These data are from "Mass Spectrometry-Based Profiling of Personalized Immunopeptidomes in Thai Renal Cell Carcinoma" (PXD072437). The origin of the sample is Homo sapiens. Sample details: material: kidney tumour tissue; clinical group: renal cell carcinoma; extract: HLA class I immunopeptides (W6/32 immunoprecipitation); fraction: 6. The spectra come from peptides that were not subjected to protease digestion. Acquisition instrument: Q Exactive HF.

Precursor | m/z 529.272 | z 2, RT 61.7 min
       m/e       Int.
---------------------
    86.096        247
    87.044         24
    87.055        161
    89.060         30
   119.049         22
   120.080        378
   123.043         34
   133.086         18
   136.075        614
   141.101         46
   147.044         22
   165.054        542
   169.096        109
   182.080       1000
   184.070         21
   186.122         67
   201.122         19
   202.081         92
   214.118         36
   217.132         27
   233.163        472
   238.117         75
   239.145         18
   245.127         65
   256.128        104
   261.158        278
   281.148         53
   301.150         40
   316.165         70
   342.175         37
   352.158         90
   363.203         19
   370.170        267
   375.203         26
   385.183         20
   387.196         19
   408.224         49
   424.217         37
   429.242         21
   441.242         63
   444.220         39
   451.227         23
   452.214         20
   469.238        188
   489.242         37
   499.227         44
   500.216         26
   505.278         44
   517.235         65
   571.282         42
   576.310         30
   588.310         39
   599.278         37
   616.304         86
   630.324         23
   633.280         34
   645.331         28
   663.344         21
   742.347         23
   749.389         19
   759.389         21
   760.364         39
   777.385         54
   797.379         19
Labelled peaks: 182.080 = y1, 281.148 = y2, 797.379 = y7, 261.158 = b2, 408.224 = b3, 505.278 = b4, 576.310 = b5, 663.344 = b6, 777.385 = b7, 633.280 = y6-NH3, 645.331 = b6-H2O, 760.364 = b7-NH3, 233.163 = a2, 749.389 = a7, 141.101 = internal PA-CO, 169.096 = internal PA, 184.070 = internal SN-H2O, 186.122 = internal NV-CO, 202.081 = internal SN, 214.118 = internal NV, 217.132 = internal FP-CO, 238.117 = internal PAS-H2O, 245.127 = internal FP, 256.128 = internal PAS, 301.150 = internal SNV, 316.165 = internal FPA, 370.170 = internal PASN, 469.238 = internal PASNV, 86.096 = immonium L/I, 87.055 = immonium N, 120.080 = immonium F, 136.075 = immonium Y
Call: FIFPASNVY
Est. probability: 0.99
PTMs: none; Elemental formula: C53H72N10O13; Theoretical neutral mass: 1056.5280 Da; Explained intensity: 75%; Backbone bonds with an ion: 7 of 8; Protein: Ubiquitin carboxyl-terminal hydrolase 9X (USP9X, Q93008); Residues: 1466-1474